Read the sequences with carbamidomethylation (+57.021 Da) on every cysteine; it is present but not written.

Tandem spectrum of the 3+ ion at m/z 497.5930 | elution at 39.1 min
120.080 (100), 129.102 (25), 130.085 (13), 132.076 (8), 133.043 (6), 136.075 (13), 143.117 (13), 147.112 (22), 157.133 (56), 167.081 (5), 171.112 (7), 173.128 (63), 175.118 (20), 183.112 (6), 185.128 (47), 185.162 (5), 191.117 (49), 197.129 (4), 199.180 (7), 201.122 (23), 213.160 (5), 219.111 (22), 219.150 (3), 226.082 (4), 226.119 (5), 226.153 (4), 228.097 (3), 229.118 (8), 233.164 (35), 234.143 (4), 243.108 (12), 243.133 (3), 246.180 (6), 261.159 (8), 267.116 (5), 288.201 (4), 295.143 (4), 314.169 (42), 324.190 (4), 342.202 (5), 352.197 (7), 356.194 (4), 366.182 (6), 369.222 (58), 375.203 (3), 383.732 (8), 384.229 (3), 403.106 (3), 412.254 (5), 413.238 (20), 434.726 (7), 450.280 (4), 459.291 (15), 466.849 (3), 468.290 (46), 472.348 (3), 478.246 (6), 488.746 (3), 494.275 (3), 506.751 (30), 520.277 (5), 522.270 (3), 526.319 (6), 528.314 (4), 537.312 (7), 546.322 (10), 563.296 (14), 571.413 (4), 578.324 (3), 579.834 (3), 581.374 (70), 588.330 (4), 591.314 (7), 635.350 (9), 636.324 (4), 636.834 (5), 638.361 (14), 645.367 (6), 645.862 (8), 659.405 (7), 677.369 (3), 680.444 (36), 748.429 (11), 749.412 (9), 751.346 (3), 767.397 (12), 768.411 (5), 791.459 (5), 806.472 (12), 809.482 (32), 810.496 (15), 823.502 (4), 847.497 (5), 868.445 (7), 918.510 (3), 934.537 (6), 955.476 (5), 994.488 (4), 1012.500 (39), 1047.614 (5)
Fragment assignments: 175.118 y1 +R; 450.280 y3 +FK; 537.312 y4 +S; 638.361 y5 +T; 767.397 y6 +E; 868.445 y7 +T; 434.726 y7^2; 955.476 y8 +S; 478.246 y8^2; 1012.500 y9 +G; 506.751 y9^2; 563.296 y10^2 +I; 636.834 y11^2 +F; 219.111 b2 +AF; 366.182 b3 +F; 520.277 y4-NH3; 375.203 y6-H2O^2; 994.488 y9-H2O; 191.117 a2; 120.080 imm. F
Candidate: AFFIGSTETSFKR (prob. 99%)
Mods: none
Mass error: +0.4 ppm
Share of listed intensity explained: 27%
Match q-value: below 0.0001
Organism: Caenorhabditis elegans

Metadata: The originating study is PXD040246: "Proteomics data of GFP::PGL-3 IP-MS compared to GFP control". The sample derives from Caenorhabditis elegans. Conditions of this sample: material: embryos; treatment: heat stress (26 °C); extract: GFP-Trap immunoprecipitation. Proteins were subjected to digestion with trypsin. The mass spectrometer used was Orbitrap Exploris 480, with HCD as the fragmentation method.